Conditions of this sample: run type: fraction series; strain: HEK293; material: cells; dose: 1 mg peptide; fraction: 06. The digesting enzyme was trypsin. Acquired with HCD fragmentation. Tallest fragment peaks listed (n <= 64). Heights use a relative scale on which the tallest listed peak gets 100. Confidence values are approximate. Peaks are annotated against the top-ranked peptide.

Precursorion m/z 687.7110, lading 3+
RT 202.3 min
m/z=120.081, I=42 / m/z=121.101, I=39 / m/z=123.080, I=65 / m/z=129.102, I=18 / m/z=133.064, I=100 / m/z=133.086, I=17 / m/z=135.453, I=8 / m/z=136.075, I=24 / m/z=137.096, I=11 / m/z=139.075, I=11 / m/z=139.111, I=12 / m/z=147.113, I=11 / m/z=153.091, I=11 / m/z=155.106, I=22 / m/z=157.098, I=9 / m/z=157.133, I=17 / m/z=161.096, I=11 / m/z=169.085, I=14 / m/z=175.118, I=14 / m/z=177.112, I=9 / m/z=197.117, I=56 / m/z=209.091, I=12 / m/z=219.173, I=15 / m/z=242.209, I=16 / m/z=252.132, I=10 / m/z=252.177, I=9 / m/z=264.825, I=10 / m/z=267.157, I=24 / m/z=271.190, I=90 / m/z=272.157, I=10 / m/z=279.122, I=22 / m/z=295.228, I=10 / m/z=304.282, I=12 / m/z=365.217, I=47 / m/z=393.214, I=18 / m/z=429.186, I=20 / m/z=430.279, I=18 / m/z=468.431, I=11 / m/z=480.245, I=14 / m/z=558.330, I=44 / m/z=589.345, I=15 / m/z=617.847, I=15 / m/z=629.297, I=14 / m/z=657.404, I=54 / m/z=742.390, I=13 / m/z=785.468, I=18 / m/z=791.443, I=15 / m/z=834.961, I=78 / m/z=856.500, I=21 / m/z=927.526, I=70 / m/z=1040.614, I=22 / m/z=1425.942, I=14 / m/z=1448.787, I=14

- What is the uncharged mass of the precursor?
  2060.111 Da, where the mass equals 3 times (m/z − 1.00728).

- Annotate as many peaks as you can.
  120.081 (Imm-F), 175.118 (y1), 209.091 (b2), 252.132 (a3), 365.217 (a4), 393.214 (b4), 430.279 (y4), 480.245 (b5), 558.330 (y5), 589.345 (y11^2), 617.847 (y12^2), 657.404 (y6), 785.468 (y7), 791.443 (y15^2), 834.961 (y16^2), 856.500 (y8), 927.526 (y9), 1040.614 (y10)

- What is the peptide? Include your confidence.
  [Gln->pyro-Glu]-QPALSSFLGHLAAQVQAALR
Probability correct: 99%
Alternative assignments: none

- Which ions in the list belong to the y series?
  y1, y4, y5, y6, y7, y8, y9, y10, y11, y12, y15 and y16.